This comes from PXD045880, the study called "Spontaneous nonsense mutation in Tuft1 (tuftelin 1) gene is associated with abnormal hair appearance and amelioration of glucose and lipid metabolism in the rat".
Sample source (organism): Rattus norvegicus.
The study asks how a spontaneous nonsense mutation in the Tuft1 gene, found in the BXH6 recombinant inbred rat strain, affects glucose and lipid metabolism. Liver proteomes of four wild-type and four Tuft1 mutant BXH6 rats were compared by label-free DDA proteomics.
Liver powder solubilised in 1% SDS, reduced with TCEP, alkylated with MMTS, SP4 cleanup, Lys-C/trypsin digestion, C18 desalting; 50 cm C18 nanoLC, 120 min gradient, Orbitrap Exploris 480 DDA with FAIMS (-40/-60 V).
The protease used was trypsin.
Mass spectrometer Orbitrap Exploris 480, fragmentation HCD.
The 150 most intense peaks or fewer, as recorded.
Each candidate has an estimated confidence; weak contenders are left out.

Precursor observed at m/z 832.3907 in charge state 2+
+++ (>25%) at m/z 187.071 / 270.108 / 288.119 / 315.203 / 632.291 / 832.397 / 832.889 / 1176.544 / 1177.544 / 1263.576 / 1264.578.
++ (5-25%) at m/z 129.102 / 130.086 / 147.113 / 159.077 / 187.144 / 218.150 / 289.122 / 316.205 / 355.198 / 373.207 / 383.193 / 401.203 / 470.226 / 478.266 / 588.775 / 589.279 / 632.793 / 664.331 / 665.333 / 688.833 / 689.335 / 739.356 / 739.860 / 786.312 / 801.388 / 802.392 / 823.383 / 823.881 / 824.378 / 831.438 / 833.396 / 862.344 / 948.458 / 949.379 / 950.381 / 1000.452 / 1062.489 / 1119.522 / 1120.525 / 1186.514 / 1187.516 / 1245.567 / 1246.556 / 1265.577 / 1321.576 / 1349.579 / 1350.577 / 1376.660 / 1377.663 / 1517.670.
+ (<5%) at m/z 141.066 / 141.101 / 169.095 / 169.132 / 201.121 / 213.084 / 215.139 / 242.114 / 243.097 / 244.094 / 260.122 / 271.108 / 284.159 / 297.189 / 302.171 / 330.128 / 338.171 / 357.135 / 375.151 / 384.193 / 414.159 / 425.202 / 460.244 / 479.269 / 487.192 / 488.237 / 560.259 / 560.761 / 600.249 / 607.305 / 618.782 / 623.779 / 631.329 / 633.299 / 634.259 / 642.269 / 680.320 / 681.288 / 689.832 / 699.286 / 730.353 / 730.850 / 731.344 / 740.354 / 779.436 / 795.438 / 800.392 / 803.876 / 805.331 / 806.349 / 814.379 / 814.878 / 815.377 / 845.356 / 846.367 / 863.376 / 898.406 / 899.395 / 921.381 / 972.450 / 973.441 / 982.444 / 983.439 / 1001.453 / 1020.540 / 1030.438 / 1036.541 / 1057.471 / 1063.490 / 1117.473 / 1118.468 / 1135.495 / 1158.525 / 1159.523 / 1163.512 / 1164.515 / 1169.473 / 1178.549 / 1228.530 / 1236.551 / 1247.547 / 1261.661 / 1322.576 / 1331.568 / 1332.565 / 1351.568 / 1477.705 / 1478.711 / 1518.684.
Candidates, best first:
1. GETISGGNFHGEYPAK	0.99
Elemental formula: C73H106N20O25; Error: +1.8 ppm; Backbone bonds with an ion: 14 of 15; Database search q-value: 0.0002; Protein: Histidine ammonia-lyase (Hal, P21213); Residues: 436-451
Peak assignments:
y12+	1263.576
b3+	288.119
y12+ iso1	1264.578
y3+	315.203
y11+	1176.544
y12++	632.291
b3-H2O+	270.108
y11+ iso1	1177.544
b2+	187.071
b13+	1349.579
y6+	664.331
y4+	478.266
y7+	801.388
y13++	688.833
y12++ iso1	632.793
y14++	739.356
y1+	147.113
internal TI-CO	187.144
b13+ iso1	1350.577
b4-H2O+	383.193
b12+	1186.514
y14++ iso1	739.860
y10+	1119.522
p-NH3++	823.881
p-H2O++	823.383
y13++ iso1	689.335
y8+	948.458
y11++	588.775
y13+	1376.660
b10+	1000.452
y12+ iso2	1265.577
y12-NH3+	1246.556
y1-H2O+	129.102
b12+ iso1	1187.516
a2+	159.077
y13+ iso1	1377.663
y2+	218.150
y1-NH3+	130.086
y10+ iso1	1120.525
y11++ iso1	589.279
y6+ iso1	665.333
y7+ iso1	802.392
y12-H2O+	1245.567
p-NH3++ iso1	824.378
b3+ iso1	289.122
b5-H2O+	470.226
y3+ iso1	316.205
b15+	1517.670
a4+	373.207
a13+	1321.576
b4+	401.203
internal TI	215.139
y4+ iso1	479.269
y14+	1477.705
b5+	488.237
y14-H2O++	730.353
internal TIS	302.171
y11-NH3+	1159.523
y11-H2O+	1158.525
y12++ iso2	633.299
b10+ iso1	1001.453
b15+ iso1	1518.684
a10+	972.450
y12-NH3++	623.779
b13-H2O+	1331.568
y14+ iso1	1478.711
y5+	607.305
b13-H2O+ iso1	1332.565
a13+ iso1	1322.576
y10++	560.259
a5+	460.244
y11+ iso2	1178.549
y14-H2O++ iso1	730.850
internal PA	169.095
b11+	1057.471
y13-NH3++	680.320
y2-NH3+	201.121
internal HGEY	487.192
b4-H2O+ iso1	384.193
y13++ iso2	689.832
a3+	260.122
internal PA-CO	141.101
b10-H2O+	982.444
y15++	803.876
y10++ iso1	560.761
internal TIS-H2O	284.159